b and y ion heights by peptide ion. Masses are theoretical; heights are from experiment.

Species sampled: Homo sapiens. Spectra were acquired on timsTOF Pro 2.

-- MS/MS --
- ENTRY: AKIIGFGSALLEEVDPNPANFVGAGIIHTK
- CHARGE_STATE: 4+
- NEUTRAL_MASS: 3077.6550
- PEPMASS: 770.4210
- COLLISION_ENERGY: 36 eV
385.219 / 37.1 y3
398.737 / 30.3 y8 2+
426.307 / 20.0 b4
483.329 / 16.6 b5
498.303 / 10.9 y4
578.827 / 6.3 y11 2+
600.853 / 16.0 b12 2+
630.397 / 33.2 b6
662.872 / 14.9 y13 2+
665.374 / 32.6 b13 2+
668.409 / 12.6 y6
687.419 / 14.3 b7
719.894 / 15.4 y14 2+
739.446 / 25.1 y7
768.420 / 100.0 y15 2+
796.468 / 49.1 y8
825.934 / 18.9 y16 2+
845.488 / 22.3 b9
875.468 / 6.3 y17 2+
895.536 / 21.7 y9
958.572 / 62.3 b10
1004.510 / 23.4 y19 2+
1042.604 / 14.3 y10
1061.052 / 17.1 y20 2+
1071.656 / 11.4 b11
1156.647 / 24.6 y11
1170.615 / 18.9 b23 2+
1196.629 / 13.1 y23 2+
1200.699 / 30.9 b12
1324.737 / 5.7 y13
1329.741 / 20.0 b13
1428.810 / 5.7 b14
1535.833 / 25.7 y15

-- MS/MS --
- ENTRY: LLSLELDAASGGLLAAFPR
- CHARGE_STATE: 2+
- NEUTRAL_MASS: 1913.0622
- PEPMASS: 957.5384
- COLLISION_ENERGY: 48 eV
419.240 / 23.7 y3
427.292 / 100.0 b4
490.277 / 32.3 y4
556.334 / 65.6 b5
561.314 / 48.4 y5
674.398 / 14.0 y6
784.445 / 29.0 b7
787.482 / 31.2 y7
844.504 / 32.3 y8
901.525 / 77.4 y9
988.557 / 53.8 y10
1059.595 / 45.2 y11
1070.573 / 10.8 b11
1127.594 / 50.5 b12
1130.632 / 24.7 y12
1245.659 / 69.9 y13
1358.743 / 41.9 y14
1424.800 / 11.8 b15
1487.785 / 11.8 y15
1687.901 / 36.5 y17

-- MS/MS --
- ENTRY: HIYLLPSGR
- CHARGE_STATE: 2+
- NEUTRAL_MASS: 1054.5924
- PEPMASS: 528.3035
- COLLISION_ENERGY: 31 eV
251.150 / 60.3 b2
414.214 / 27.7 b3
416.225 / 48.2 y4
527.298 / 83.2 b4
529.309 / 30.1 y5
642.393 / 48.2 y6
805.457 / 100.0 y7
918.541 / 61.4 y8

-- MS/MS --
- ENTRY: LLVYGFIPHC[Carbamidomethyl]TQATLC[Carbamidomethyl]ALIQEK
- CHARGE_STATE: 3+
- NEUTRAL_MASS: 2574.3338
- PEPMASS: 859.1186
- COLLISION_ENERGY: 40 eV
227.175 / 42.8 b2
276.155 / 37.3 y2
326.244 / 21.4 b3
404.214 / 23.0 y3
489.307 / 62.7 b4
517.298 / 41.3 y4
546.329 / 35.7 b5
630.382 / 75.4 y5
688.366 / 7.9 y12 2+
693.397 / 23.0 b6
701.419 / 27.8 y6
768.381 / 57.1 y13 2+
801.411 / 7.9 b14 2+
836.911 / 42.8 y14 2+
861.450 / 34.1 y7
885.437 / 65.9 y15 2+
941.979 / 28.6 y16 2+
974.534 / 37.3 y8
1015.514 / 7.9 y17 2+
1044.024 / 100.0 y18 2+
1075.582 / 20.6 y9
1125.556 / 53.2 y19 2+
1146.619 / 19.8 y10
1175.090 / 60.3 y20 2+
1231.632 / 40.5 y21 2+
1274.677 / 23.0 y11
1375.725 / 7.9 y12
1535.756 / 21.4 y13
1672.815 / 9.5 y14

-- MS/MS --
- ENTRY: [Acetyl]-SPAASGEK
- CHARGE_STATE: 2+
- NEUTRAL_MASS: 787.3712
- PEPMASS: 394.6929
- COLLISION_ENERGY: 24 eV
227.103 / 82.4 b2
276.155 / 68.6 y2
333.177 / 100.0 y3
456.209 / 94.1 b5
513.230 / 82.4 b6
562.283 / 100.0 y6
642.273 / 98.0 b7

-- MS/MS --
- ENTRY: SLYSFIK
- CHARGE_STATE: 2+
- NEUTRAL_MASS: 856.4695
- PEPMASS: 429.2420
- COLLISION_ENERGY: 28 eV
260.197 / 100.0 y2
364.187 / 10.0 b3
407.265 / 84.0 y3
494.297 / 91.0 y4
657.361 / 76.0 y5
770.445 / 13.0 y6

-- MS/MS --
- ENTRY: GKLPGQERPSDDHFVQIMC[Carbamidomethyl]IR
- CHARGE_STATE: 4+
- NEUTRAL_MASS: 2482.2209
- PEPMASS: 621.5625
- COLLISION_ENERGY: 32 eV
299.208 / 79.4 b3
448.234 / 17.7 y3
460.246 / 100.0 y7 2+
482.272 / 30.9 b9 2+
579.274 / 79.4 y4
659.823 / 41.2 y10 2+
692.358 / 35.3 y5
709.345 / 14.7 b13 2+
760.853 / 94.1 y12 2+
820.417 / 85.3 y6
832.413 / 29.4 b15 2+
919.485 / 82.4 y7
1066.554 / 80.9 y8

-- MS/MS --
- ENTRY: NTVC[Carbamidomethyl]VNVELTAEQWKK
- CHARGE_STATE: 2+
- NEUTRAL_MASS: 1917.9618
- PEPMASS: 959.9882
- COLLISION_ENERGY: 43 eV
275.208 / 12.2 y2
315.166 / 41.5 b3
461.287 / 54.9 y3
475.197 / 70.8 b4
574.265 / 45.1 b5
589.346 / 15.9 y4
688.308 / 19.5 b6
718.388 / 12.2 y5
787.377 / 50.0 b7
789.425 / 100.0 y6
890.473 / 15.9 y7
916.419 / 43.9 b8
1003.557 / 12.2 y8
1132.600 / 46.3 y9
1231.668 / 54.9 y10
1345.711 / 29.3 y11
1444.779 / 56.1 y12
1604.810 / 36.6 y13

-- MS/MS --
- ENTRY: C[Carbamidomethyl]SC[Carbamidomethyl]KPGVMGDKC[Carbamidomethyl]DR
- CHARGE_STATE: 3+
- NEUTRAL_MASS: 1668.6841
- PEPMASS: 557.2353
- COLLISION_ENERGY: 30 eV
248.070 / 54.1 b2
395.173 / 59.7 b7 2+
441.184 / 58.1 y7 2+
450.177 / 29.0 y3
536.196 / 8.9 b4
567.755 / 100.0 y10 2+
578.271 / 29.0 y4
631.803 / 30.6 y11 2+
690.270 / 37.1 b6
693.298 / 43.6 y5
750.320 / 16.9 y6
881.360 / 18.5 y7
1037.450 / 50.8 y9
1134.503 / 8.1 y10